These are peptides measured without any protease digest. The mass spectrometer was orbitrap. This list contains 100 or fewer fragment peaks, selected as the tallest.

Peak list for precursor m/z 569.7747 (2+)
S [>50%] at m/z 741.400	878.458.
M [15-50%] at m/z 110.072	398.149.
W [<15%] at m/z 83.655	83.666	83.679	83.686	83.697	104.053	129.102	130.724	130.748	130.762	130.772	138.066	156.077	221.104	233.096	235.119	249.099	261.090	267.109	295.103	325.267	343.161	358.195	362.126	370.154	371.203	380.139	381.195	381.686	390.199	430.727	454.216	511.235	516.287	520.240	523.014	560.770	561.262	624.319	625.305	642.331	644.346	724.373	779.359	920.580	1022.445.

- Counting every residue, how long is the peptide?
  Number of residues: 9.

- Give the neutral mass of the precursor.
  Taking the proton mass 1.00728 off the m/z and then multiplying by 2 gives 1137.535 Da.

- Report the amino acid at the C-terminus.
  Valine, V.

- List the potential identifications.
  MEHPQRQNV 99%

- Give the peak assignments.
  516.287 is y4 | 644.346 is y5 | 741.400 is y6 | 371.203 is y6^2 | 878.458 is y7 | 261.090 is b2 | 398.149 is b3 | 779.359 is b6 | 454.216 is b7^2 | 511.235 is b8^2 | 343.161 is y3-NH3 | 724.373 is y6-NH3 | 380.139 is b3-H2O | 233.096 is a2 | 370.154 is a3 | 560.770 is p-H2O^2 | 561.262 is p-NH3^2 | 235.119 is HP internal | 249.099 is EH-H2O internal | 267.109 is EH internal | 624.319 is PQRQN internal | 104.053 is imm. M | 110.072 is imm. H